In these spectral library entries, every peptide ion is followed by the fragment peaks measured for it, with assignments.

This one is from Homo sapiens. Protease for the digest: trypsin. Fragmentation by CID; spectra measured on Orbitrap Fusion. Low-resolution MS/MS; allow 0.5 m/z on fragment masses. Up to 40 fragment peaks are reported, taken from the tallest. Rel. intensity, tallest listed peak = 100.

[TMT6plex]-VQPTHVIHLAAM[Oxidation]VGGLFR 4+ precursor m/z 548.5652
mz[305.4]=3
mz[381.4]=3
mz[387.9]=3
mz[398.0]=3
mz[419.0]=8
mz[433.8]=5
mz[442.7]=19 = b10³⁺
mz[446.2]=2
mz[466.5]=35 = b11³⁺
mz[492.3]=10 = y4
mz[494.1]=9
mz[502.7]=3
mz[509.7]=5
mz[513.4]=4
mz[515.5]=100 = b12³⁺
mz[516.6]=3
mz[526.0]=5 = y10²⁺
mz[528.1]=6
mz[530.1]=2
mz[531.3]=2 = y5-H2O
mz[532.8]=42
mz[539.2]=9
mz[557.5]=3
mz[567.6]=7
mz[571.2]=9 = b8²⁺
mz[571.9]=9
mz[586.7]=2
mz[628.0]=7 = b9²⁺
mz[648.3]=17 = y6
mz[649.3]=5 = y6 13C
mz[650.5]=2
mz[655.1]=3
mz[663.6]=16 = b10²⁺
mz[698.7]=7
mz[699.4]=7
mz[769.2]=6
mz[772.5]=9 = b12²⁺
mz[773.2]=7
mz[795.4]=3 = y7
mz[866.5]=4 = y8
Reliability: 99%

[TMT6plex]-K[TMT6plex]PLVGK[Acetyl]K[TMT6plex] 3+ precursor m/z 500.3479
mz[230.2]=22
mz[248.2]=10
mz[280.3]=22
mz[294.2]=20 = b1²⁺
mz[308.2]=6
mz[376.2]=16 = y1
mz[378.3]=7
mz[385.3]=22
mz[399.4]=26 = b3²⁺
mz[435.0]=19
mz[437.7]=9
mz[448.8]=36 = b4²⁺
mz[455.4]=4
mz[456.8]=18 = y6²⁺
mz[477.3]=13 = b5²⁺
mz[479.3]=14
mz[480.5]=16
mz[482.5]=28
mz[483.7]=4
mz[484.9]=25
mz[487.4]=6
mz[488.2]=5
mz[490.1]=6
mz[491.4]=16
mz[494.3]=7 = parent-H2O³⁺
mz[546.3]=5 = y2
mz[548.2]=5
mz[562.6]=9 = b6²⁺
mz[571.4]=11
mz[587.3]=17 = b1
mz[603.3]=33 = y3
mz[604.6]=4
mz[615.1]=5
mz[635.5]=16
mz[662.5]=5
mz[671.5]=100
mz[672.9]=58
mz[702.4]=12 = y4
mz[912.6]=20 = y6
mz[913.7]=6 = y6 13C
Reliability: 99%

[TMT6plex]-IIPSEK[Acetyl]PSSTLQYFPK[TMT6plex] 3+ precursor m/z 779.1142
mz[343.2]=4 = b1
mz[376.3]=6 = y1
mz[456.3]=19 = b2 or y2-NH3
mz[473.3]=62 = y2
mz[474.3]=10 = y2 13C
mz[614.2]=6
mz[620.3]=31 = y3
mz[621.4]=5 = y3 13C
mz[638.5]=7
mz[647.2]=11 = b10-H2O²⁺
mz[698.8]=8 = y10²⁺
mz[699.5]=6
mz[704.2]=28
mz[712.6]=4
mz[723.6]=5
mz[740.3]=5
mz[745.0]=4
mz[746.2]=5
mz[749.4]=4
mz[750.4]=5
mz[751.3]=5
mz[754.0]=4
mz[757.8]=9
mz[758.7]=12
mz[761.7]=14
mz[763.4]=8
mz[764.4]=6
mz[767.1]=10
mz[768.0]=9
mz[769.1]=11
mz[770.5]=10
mz[849.5]=4 = b13-H2O²⁺
mz[858.8]=100 = b13²⁺
mz[911.5]=13 = y5
mz[912.5]=4 = y5 13C
mz[918.4]=6
mz[924.5]=6
mz[932.4]=40 = b14²⁺
mz[939.6]=21 = b6
mz[940.7]=11
Reliability: 99%

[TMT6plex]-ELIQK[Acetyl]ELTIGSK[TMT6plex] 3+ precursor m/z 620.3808
mz[376.3]=20 = y1
mz[377.2]=3 = y1 13C
mz[463.2]=16 = y2
mz[464.1]=3 = y2 13C
mz[495.3]=3
mz[502.3]=6
mz[503.4]=2
mz[507.0]=7
mz[520.3]=41 = y3
mz[521.3]=11 = y3 13C
mz[538.5]=3
mz[563.3]=9 = b7²⁺
mz[564.6]=3
mz[580.3]=2
mz[590.5]=3
mz[591.8]=3
mz[598.2]=2
mz[599.5]=4
mz[600.5]=8
mz[602.5]=5
mz[605.0]=29 = b8-H2O²⁺
mz[606.1]=6
mz[607.3]=2
mz[608.7]=13
mz[610.3]=9
mz[611.7]=6
mz[612.7]=3
mz[614.2]=9 = b8²⁺
mz[633.4]=5 = y4
mz[638.8]=3
mz[661.6]=100 = b9-H2O²⁺
mz[670.5]=14 = b9²⁺
mz[686.3]=3
mz[698.2]=3
mz[699.1]=38 = b10²⁺
mz[700.2]=5
mz[728.4]=2
mz[733.5]=2
mz[734.7]=4
mz[742.8]=29 = b11²⁺ or y11-NH3²⁺
Reliability: 95%

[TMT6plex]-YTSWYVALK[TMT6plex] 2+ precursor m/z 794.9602
mz[376.3]=32 = y1
mz[393.3]=15 = b1
mz[489.3]=21 = y2
mz[560.3]=31 = y3
mz[561.3]=14 = y3 13C
mz[581.4]=18 = b3
mz[603.8]=13
mz[659.4]=33 = y4
mz[660.5]=28
mz[716.9]=13
mz[740.5]=14
mz[751.1]=26
mz[759.7]=15
mz[762.9]=14
mz[763.9]=23
mz[767.2]=19 = b4
mz[768.5]=46
mz[770.7]=17
mz[773.9]=100
mz[777.7]=54
mz[779.5]=24
mz[781.2]=20
mz[782.2]=16
mz[783.3]=30
mz[786.3]=29
mz[822.5]=15 = y5
mz[823.4]=21
mz[930.4]=15 = b5
mz[931.5]=31
mz[1008.1]=18
mz[1009.7]=14
mz[1029.5]=19 = b6
mz[1030.6]=22
mz[1100.7]=15 = b7
mz[1101.7]=19
mz[1197.7]=24
mz[1214.7]=22
mz[1431.9]=32
mz[1432.9]=21
mz[1434.9]=14
Reliability: 99%